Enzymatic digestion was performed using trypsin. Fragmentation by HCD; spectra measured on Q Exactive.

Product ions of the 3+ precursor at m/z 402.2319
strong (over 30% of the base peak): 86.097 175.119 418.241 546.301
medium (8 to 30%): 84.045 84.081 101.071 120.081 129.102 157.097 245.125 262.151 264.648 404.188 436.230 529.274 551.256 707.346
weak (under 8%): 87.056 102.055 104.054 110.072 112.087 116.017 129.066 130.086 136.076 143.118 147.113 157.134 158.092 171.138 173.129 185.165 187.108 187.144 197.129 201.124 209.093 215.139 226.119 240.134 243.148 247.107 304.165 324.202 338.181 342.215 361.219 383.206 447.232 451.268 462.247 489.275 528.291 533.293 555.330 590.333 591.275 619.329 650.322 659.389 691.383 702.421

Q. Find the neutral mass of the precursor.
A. 1203.674 Da, which is the difference m/z − 1.00728 multiplied by 3.

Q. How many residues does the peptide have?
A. The peptide is 11 residues long.

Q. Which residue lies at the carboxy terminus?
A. R, arginine.

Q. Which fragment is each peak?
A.
84.045	Imm-Q-NH3
84.081	Imm-K-NH3
86.097	Imm-L/I
87.056	a1
101.071	Imm-Q
112.087	Imm-R-NH3
120.081	Imm-F
129.102	int(GV-CO)
157.097	int(GV)
158.092	y1-NH3
175.119	y1
187.108	int(VS)
226.119	b2-NH3
243.148	b2
245.125	y2-NH3
262.151	y2
264.648	b5-H2O++
304.165	int(VFG)
324.202	b3-H2O
342.215	b3
361.219	y3
418.241	y4
489.275	b4
528.291	b5-H2O
529.274	b5-NH3
546.301	b5
659.389	b6

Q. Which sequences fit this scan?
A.
* NKVFGLQGVSR [secure]